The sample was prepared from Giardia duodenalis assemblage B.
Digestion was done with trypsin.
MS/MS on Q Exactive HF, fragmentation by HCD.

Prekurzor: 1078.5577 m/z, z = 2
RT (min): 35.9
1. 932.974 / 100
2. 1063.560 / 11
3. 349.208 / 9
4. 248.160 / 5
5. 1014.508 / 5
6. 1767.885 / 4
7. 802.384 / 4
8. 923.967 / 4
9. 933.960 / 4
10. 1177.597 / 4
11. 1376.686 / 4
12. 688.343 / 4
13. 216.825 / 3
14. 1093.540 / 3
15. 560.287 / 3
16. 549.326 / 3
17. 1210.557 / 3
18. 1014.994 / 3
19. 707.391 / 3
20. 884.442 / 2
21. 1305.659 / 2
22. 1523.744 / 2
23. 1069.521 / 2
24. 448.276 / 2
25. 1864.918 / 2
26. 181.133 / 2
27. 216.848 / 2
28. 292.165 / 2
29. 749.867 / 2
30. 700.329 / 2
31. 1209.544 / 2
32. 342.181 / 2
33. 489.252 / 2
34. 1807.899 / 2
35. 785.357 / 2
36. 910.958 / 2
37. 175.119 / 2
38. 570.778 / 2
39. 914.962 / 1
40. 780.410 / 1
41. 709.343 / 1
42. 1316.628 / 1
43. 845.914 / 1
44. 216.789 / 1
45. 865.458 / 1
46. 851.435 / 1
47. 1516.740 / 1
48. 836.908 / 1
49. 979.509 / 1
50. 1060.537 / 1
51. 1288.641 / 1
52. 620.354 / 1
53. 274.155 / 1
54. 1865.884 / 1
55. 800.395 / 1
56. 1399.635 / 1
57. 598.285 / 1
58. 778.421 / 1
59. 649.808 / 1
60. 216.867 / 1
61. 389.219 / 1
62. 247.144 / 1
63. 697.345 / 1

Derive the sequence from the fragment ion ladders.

The precursor m/z of 1078.5577 at charge 2+ translates to a neutral mass of 2155.101 Da.

Series: y; read from: C-terminus; start: water plus a proton (19.018):
y2 248.160: +229.142 = a gap that fits K + T (order open)
y3 349.208: +101.048 = T
y4 448.276: +99.068 = V
y5 549.326: +101.050 = T
y6 620.354: +71.028 = A
y7 707.391: +87.037 = S
y8 778.421: +71.030 = A
y9 865.458: +87.037 = S
y11 1063.560: +198.102 = a gap that fits P + T (order open)
y12 1177.597: +114.037 = N
y13 1305.659: +128.062 = Q
y14 1376.686: +71.027 = A
y15 1523.744: +147.058 = F
y17 1767.885: +244.141 = a gap that fits F + P, or L/I + M (order open)
y18 1864.918: +97.033 = P
Final y -> MH+: 291.19 = an unresolved gap

We read the b series from the N-terminus, starting from a proton (1.007):
b2 292.165: +291.158 = a gap that fits K + Y (order open)
b3 389.219: +97.054 = P
b? 780.410: +391.191 = an unresolved gap
b? 851.435: +71.025 = A
b? 979.509: +128.074 = Q
b? 1093.540: +114.031 = N
b? 1807.899: +714.359 = an unresolved gap
From the final b ion to the full peptide (MH+, water subtracted): 330.20 = an unresolved gap

Together the steps give (291.158 Da)P(244.141 Da)FAQN(198.102 Da)SASATVT(229.142 Da), with each open stretch written as its mass.

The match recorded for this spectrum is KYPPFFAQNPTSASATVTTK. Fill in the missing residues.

291.158 = KY (calculated 291.158)
244.141 = PF (calculated 244.121)
198.102 = PT (calculated 198.100)
229.142 = TK (calculated 229.143)
Peptide mass: 2155.095 Da (calculated).

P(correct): 99%
Peak identities: 248.160 y2, 274.155 b2-H2O, 292.165 b2, 342.181 internal PPF, 349.208 y3, 389.219 b3, 448.276 y4, 489.252 internal PPFF, 549.326 y5, 560.287 internal PPFFA, 620.354 y6, 688.343 internal PPFFAQ, 707.391 y7, 778.421 y8, 780.410 b6, 845.914 b16-H2O²⁺, 851.435 b7, 865.458 y9, 884.442 y17²⁺, 923.967 y18-H2O²⁺, 932.974 y18²⁺, 979.509 b8, 1014.508 y19²⁺, 1063.560 y11, 1093.540 b9, 1177.597 y12, 1288.641 y13-NH3, 1305.659 y13, 1376.686 y14, 1523.744 y15, 1767.885 y17, 1807.899 b17, 1864.918 y18